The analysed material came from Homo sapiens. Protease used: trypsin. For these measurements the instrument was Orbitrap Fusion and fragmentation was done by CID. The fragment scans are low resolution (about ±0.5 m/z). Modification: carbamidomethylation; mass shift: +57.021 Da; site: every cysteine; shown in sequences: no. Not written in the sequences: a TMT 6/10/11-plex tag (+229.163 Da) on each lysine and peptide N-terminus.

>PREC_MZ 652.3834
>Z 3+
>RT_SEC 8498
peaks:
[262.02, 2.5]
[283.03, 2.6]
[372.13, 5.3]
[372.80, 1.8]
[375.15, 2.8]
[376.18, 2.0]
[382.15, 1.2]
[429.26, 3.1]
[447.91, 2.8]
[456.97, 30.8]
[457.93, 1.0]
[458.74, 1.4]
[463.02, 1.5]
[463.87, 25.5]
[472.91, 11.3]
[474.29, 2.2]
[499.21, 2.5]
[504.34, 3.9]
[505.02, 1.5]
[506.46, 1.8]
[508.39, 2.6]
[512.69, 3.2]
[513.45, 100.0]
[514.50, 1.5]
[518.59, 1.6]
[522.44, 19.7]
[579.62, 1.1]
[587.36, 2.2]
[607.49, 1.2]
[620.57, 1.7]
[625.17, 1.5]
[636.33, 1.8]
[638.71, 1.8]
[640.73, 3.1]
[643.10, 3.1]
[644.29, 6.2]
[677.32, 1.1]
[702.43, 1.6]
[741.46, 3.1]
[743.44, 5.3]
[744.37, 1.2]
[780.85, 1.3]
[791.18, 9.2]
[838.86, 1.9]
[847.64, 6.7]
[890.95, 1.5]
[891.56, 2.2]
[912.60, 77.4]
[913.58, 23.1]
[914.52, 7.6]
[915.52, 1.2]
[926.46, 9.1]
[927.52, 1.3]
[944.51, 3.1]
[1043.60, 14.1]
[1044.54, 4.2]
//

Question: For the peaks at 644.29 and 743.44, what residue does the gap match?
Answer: The step is 99.15; valine (V) has residue mass 99.07 and matches it.

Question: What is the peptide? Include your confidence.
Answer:
- TDVVVNSVPLDLVLSR: 99%

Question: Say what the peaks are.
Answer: 262.02 is y2, 375.15 is y3, 447.91 is y8-H2O^2, 456.97 is y8^2, 463.87 is b7-H2O^2, 472.91 is b7^2, 474.29 is y4, 513.45 is b8-H2O^2, 522.44 is b8^2, 587.36 is y5, 644.29 is b4, 741.46 is b12^2, 743.44 is b5, 744.37 is b5 isotope, 791.18 is b13^2, 847.64 is b14^2, 912.60 is y8, 913.58 is y8 isotope, 926.46 is b7-H2O, 927.52 is b7-H2O isotope, 944.51 is b7, 1043.60 is b8, 1044.54 is b8 isotope

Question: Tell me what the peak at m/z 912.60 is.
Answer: That's y8 at m/z 912.60, in other words the last 8 residues (PLDLVLSR), charge 1+.

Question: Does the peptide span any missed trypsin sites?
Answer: Count: 0.

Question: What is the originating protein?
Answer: Protein mono-ADP-ribosyltransferase PARP14 (PARP14, Q460N5), residues 1028 to 1043.

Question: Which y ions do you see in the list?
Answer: y2, y3, y4, y5 and y8.